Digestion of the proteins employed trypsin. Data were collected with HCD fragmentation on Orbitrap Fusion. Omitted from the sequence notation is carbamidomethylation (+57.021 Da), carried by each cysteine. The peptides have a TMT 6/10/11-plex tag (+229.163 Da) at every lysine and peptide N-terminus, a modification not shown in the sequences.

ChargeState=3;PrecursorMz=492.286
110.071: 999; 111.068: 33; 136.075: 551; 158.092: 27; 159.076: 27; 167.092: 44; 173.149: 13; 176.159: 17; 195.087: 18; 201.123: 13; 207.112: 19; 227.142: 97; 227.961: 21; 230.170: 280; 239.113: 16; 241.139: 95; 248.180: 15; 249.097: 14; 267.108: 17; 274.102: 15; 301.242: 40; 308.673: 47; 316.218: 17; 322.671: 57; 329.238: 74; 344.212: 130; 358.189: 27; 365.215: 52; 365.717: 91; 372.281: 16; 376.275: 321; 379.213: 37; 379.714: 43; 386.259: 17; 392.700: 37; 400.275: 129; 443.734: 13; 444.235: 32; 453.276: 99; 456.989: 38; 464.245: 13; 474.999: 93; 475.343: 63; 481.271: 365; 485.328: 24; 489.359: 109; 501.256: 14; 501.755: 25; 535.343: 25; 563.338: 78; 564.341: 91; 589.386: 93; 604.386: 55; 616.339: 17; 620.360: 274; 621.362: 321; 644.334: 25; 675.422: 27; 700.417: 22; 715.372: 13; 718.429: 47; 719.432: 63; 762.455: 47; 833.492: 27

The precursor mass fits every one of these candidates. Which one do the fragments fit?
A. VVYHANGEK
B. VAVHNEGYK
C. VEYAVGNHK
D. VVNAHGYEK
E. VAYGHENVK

Option: E; peptide: VAYGHENVK.

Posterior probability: 0.99
Ions assigned: 110.07 = immonium H; 136.08 = immonium Y; 167.09 = int GH-CO; 195.09 = int GH; 230.17 = cleaved tag; 239.11 = int HE-CO; 249.10 = int HE-H2O; 267.11 = int HE; 301.24 = a1; 329.24 = b1; 372.28 = a2; 376.28 = y1; 379.21 = b5^2; 400.28 = b2; 443.73 = b6^2; 475.34 = y2; 535.34 = a3; 563.34 = b3; 589.39 = y3; 620.36 = b4; 700.42 = y4-H2O; 718.43 = y4